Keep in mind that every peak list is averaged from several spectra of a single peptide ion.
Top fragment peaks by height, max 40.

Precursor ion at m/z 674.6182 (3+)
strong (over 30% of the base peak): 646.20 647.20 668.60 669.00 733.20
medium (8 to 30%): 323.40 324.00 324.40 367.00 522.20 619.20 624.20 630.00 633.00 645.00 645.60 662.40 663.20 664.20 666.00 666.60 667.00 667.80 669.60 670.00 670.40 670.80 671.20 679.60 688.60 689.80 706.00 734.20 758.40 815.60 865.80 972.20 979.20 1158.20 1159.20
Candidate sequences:
1. SYEC[Carbamidomethyl]MSDVADMSPFLNR, 0.90
Elemental formula: C84H128N22O30S3; Matched intensity: 53%
Fragment matches: 522.20 is b9++, 633.00 is y11++, 645.00 is b11++, 646.20 is y5+, 647.20 is y5+ isotope, 668.60 is prec-H2O+++, 671.20 is b5+, 679.60 is b12-H2O++, 688.60 is b12++, 733.20 is y6+, 734.20 is y6+ isotope, 972.20 is b8+, 979.20 is y8+, 1158.20 is b10+, 1159.20 is b10+ isotope

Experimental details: Taxonomy: Danio rerio. Peptides were fragmented with CID. The fragment scans are low resolution (about ±0.5 m/z).